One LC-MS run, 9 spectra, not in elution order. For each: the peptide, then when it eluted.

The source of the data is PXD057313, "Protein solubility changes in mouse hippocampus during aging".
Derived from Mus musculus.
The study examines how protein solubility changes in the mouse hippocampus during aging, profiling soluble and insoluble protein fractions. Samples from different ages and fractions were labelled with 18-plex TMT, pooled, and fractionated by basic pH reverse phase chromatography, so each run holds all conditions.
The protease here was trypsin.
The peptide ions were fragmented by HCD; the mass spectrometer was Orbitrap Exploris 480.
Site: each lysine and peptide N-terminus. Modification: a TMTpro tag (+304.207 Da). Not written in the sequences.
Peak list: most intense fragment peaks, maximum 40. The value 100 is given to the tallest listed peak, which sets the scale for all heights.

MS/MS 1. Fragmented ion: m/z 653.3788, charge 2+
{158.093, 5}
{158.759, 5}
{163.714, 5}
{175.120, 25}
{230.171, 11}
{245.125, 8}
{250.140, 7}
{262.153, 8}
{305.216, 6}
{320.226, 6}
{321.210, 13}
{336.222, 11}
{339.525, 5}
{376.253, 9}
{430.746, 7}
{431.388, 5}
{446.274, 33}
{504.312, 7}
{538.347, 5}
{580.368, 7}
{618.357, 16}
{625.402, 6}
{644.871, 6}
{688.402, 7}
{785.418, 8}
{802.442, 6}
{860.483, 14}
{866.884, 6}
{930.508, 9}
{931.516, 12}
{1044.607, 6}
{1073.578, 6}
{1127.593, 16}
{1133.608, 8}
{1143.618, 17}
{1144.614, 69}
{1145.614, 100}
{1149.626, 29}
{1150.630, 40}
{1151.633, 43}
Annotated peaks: 175.12 y1 +R; 262.15 y2 +S; 446.27 y4 +AI; 688.40 y6 +LE; 802.44 y7 +N; 930.51 y8 +Q; 376.25 b1 +A; 504.31 b2 +Q; 618.36 b3 +N; 860.48 b5 +LE; 931.52 b6 +A; 1044.61 b7 +I; 158.09 y1-NH3; 245.13 y2-NH3; 785.42 y7-NH3; 644.87 precursor-NH3++; 305.22 intact tag
Shortlist:
  AQNLEAISR - 99%
tR = 66.6 min

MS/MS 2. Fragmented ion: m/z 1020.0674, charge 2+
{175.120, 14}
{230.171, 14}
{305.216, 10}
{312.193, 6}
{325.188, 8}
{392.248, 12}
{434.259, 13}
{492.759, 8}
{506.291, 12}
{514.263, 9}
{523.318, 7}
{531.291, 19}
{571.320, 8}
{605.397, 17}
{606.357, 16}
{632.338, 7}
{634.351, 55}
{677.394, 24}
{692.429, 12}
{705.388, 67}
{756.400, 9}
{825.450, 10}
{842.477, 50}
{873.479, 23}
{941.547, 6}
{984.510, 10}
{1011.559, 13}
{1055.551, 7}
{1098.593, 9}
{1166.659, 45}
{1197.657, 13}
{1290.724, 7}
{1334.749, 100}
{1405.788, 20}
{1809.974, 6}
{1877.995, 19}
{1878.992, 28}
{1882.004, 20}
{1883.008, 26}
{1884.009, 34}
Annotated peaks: 175.12 y1 +R; 531.29 y5; 632.34 y6 +T; 842.48 y8 +PI; 941.55 y9 +V; 1166.66 y12 +PGA; 1334.75 y14 +PA; 1405.79 y15 +A; 392.25 b1 +S; 506.29 b2 +N; 634.35 b3 +Q; 705.39 b4 +A; 873.48 b6 +PA; 1098.59 b9 +PGA; 1197.66 b10 +V; 514.26 y5-NH3; 825.45 y8-NH3; 606.36 a3; 677.39 a4; 1011.56 precursor-NH3++; 312.19 internal PIT; 325.19 internal PGAV; 305.22 intact tag
Shortlist:
  SNQAPAPGAVPITPSTAR - 99%
tR = 85.8 min

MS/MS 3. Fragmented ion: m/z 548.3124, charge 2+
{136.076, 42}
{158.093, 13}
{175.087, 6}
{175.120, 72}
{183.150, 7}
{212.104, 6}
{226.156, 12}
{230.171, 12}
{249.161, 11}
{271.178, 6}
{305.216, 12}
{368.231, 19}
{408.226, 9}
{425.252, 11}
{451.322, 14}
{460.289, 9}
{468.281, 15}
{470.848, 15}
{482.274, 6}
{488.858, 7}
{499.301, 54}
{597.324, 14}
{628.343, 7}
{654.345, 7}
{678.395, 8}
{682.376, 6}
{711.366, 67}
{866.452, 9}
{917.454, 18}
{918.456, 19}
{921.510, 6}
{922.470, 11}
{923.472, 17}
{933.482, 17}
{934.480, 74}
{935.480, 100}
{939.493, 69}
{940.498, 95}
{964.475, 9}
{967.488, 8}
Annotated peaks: 175.12 y1 +R; 499.30 y5; 628.34 y6 +E; 468.28 b1 +Y; 597.32 b2 +E; 654.35 b3 +G; 711.37 b4 +G; 921.51 b6 +PL; 158.09 y1-NH3; 271.18 y2-NH3; 368.23 y3-NH3; 425.25 y4-NH3; 482.27 y5-NH3; 212.10 internal GGP; 136.08 imm. Y; 305.22 intact tag
Shortlist:
  YEGGPLR - 99%
tR = 47.8 min

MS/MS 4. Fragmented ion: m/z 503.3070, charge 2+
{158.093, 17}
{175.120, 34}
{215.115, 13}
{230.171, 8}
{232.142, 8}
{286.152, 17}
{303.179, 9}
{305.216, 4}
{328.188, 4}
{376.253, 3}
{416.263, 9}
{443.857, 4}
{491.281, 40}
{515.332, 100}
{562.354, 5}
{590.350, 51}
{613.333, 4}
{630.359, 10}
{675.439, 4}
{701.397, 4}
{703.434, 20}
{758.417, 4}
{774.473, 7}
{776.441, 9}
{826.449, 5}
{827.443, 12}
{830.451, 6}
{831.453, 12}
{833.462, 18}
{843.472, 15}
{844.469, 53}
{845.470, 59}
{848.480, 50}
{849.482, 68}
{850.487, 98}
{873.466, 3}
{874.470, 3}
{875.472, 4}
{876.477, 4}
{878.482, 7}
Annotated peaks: 175.12 y1 +R; 232.14 y2 +G; 303.18 y3 +A; 416.26 y4 +I; 515.33 y5 +V; 630.36 y6 +D; 376.25 b1 +A; 491.28 b2 +D; 590.35 b3 +V; 703.43 b4 +I; 774.47 b5 +A; 158.09 y1-NH3; 215.12 y2-NH3; 286.15 y3-NH3; 613.33 y6-NH3; 562.35 a3; 675.44 a4; 328.19 internal DVI; 305.22 intact tag
Shortlist:
  ADVIAGR - 99%
tR = 41.3 min

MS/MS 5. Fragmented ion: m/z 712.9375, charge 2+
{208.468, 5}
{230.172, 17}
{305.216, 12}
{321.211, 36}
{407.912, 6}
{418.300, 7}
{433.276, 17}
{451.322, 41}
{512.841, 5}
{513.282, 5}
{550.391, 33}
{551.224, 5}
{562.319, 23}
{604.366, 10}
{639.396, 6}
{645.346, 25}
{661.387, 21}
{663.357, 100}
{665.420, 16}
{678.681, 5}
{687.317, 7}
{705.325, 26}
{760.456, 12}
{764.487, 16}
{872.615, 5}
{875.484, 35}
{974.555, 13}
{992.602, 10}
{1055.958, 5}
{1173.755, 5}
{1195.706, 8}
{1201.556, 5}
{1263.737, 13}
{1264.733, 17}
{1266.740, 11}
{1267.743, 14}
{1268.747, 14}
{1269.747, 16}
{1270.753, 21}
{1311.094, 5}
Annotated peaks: 451.32 y1 +K; 550.39 y2 +V; 665.42 y3 +D; 764.49 y4 +V; 992.60 y6 +EV; 433.28 b1 +Q; 562.32 b2 +E; 661.39 b3 +V; 760.46 b4 +V; 875.48 b5 +D; 974.56 b6 +V; 305.22 intact tag
Shortlist:
  QEVVDVK - 99%
tR = 81.6 min

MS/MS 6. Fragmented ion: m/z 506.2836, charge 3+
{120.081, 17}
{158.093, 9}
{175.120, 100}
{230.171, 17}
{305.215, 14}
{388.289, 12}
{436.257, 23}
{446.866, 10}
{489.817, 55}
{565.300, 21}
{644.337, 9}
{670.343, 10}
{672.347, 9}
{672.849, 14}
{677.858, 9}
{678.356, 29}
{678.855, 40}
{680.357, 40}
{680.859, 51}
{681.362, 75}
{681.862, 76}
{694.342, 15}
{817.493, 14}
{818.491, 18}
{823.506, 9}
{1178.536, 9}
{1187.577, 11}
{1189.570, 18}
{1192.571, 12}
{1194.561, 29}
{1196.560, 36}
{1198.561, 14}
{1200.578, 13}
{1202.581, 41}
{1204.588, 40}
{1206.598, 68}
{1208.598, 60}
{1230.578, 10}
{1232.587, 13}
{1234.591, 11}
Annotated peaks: 175.12 y1 +R; 823.51 y4 +TKD; 436.26 b1 +M; 565.30 b2 +E; 694.34 b3 +E; 158.09 y1-NH3; 305.22 intact tag
Shortlist:
  MEETKDR - 95%
tR = 30.2 min

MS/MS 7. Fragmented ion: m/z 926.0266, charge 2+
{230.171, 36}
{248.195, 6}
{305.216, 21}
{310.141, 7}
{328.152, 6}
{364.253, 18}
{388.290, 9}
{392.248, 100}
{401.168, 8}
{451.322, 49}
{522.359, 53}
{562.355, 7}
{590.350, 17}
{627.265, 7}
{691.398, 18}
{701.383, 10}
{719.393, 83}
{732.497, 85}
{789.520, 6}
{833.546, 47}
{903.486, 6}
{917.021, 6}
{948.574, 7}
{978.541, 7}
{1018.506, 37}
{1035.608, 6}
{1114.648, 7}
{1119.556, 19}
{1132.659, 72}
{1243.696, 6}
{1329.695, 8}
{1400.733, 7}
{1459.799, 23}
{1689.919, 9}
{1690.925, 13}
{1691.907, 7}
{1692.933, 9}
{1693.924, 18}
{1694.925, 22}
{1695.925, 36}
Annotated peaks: 451.32 y1 +K; 522.36 y2 +A; 732.50 y4 +PI; 833.55 y5 +T; 948.57 y6 +D; 1035.61 y7 +S; 1132.66 y8 +P; 1459.80 y11 +PTE; 392.25 b1 +S; 590.35 b3 +PT; 719.39 b4 +E; 903.49 b6 +PS; 1018.51 b7 +D; 1119.56 b8 +T; 1329.70 b10 +PI; 1400.73 b11 +A; 1114.65 y8-H2O; 1243.70 y9-H2O; 701.38 b4-H2O; 364.25 a1; 562.36 a3; 691.40 a4; 917.02 precursor-H2O++; 310.14 internal PTE-H2O; 328.15 internal PTE; 401.17 internal PSDT; 627.27 internal PTEPSD; 305.22 intact tag
Shortlist:
  SPTEPSDTPIAK - 99%
tR = 85.9 min

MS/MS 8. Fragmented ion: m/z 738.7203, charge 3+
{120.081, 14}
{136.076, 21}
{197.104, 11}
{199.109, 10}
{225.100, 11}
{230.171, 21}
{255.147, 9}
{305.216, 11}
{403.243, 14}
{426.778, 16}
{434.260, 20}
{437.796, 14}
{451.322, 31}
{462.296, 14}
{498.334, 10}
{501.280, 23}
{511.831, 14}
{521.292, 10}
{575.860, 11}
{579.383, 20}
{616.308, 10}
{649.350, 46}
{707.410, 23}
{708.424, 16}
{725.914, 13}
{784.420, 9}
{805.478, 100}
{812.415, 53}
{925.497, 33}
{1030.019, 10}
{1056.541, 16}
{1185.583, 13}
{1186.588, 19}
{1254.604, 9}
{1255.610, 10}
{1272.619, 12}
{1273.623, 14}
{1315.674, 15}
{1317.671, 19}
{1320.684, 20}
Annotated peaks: 451.32 y1 +K; 579.38 y2 +Q; 708.42 y3 +E; 805.48 y4 +P; 403.24 y4++; 434.26 b1 +E; 521.29 b2 +S; 649.35 b3 +Q; 812.42 b4 +Y; 925.50 b5 +L; 1056.54 b6 +M; 1185.58 b7 +E; 1272.62 b8 +S; 1254.60 b8-H2O; 784.42 a4; 197.10 internal SH-CO; 225.10 internal SH; 136.08 imm. Y; 305.22 intact tag; 1186.59 b7 M+1; 1255.61 b8-H2O M+1; 1273.62 b8 M+1
Shortlist:
  ESQYLMESHPEQK - 99%
tR = 84.9 min

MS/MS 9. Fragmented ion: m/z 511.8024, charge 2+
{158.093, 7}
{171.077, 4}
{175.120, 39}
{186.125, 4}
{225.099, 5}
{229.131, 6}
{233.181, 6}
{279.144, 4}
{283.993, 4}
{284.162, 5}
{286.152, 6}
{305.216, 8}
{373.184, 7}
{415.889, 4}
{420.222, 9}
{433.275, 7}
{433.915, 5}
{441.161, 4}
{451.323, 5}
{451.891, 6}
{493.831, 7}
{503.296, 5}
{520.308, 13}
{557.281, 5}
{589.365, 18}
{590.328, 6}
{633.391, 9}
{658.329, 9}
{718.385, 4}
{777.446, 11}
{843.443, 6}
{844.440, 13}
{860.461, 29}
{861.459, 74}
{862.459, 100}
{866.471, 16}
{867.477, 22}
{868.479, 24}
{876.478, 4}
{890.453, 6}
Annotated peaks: 175.12 y1 +R; 503.30 y5; 590.33 y6 +S; 433.28 b1 +Q; 520.31 b2 +S; 633.39 b3 +L; 777.45 b5 +SG; 158.09 y1-NH3; 229.13 y2-NH3; 286.15 y3-NH3; 373.18 y4-NH3; 305.22 intact tag
Shortlist:
  QSLSGAR - 95%
tR = 16.2 min